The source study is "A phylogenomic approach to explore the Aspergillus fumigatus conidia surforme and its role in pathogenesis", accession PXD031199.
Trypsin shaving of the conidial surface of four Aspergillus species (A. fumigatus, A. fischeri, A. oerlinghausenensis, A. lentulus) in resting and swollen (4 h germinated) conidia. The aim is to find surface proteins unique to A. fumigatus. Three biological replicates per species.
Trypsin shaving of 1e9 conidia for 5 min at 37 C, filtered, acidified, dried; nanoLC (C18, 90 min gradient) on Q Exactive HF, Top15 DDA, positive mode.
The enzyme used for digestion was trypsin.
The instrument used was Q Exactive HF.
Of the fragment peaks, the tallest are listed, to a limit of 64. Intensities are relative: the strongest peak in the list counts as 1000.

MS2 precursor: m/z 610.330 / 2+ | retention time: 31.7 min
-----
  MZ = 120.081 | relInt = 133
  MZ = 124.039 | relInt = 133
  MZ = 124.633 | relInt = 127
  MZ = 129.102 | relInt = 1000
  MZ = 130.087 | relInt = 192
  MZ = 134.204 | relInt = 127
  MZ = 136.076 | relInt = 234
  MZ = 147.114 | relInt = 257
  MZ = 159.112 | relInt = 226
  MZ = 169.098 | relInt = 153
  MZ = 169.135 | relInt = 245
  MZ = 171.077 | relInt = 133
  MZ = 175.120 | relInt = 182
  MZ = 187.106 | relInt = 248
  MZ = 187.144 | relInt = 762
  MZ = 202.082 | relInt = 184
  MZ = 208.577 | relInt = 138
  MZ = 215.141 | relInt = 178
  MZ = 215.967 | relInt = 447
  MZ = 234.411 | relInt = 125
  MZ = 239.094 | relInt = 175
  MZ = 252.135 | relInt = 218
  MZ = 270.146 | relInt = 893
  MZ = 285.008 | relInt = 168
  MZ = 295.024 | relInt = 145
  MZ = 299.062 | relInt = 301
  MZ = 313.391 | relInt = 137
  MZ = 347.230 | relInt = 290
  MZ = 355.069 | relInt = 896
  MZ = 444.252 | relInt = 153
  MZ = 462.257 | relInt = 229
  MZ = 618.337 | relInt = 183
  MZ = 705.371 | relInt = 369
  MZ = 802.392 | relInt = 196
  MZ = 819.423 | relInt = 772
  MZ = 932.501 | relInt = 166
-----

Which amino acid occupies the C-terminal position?
K = lysine.

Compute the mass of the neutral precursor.
Result 1218.645 Da; calc: (m/z − 1.00728) × 2.

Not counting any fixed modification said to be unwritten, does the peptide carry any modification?
No modifications to list.

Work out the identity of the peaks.
- y1-H2O, 129.10
- b3-H2O, 270.15
- y8, 819.42
- internal TI-CO, 187.14
- y7, 705.37
- y3, 347.23
- y1, 147.11
- b2, 187.11
- y4, 462.26
- a2, 159.11
- y8-NH3, 802.39
- y1-NH3, 130.09
- internal NS, 202.08
- y6, 618.34
- internal TI, 215.14
- y9, 932.50
- y4-H2O, 444.25
- b2-H2O, 169.10

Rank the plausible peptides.
VSTINSGVDTVK (confidence 99%)

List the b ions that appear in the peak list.
b2.

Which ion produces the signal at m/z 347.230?
m/z: 347.230 | Ion: y3 | Description: the last 3 residues (TVK), charge 1+

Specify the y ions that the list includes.
y1, y3, y4, y6, y7, y8 and y9.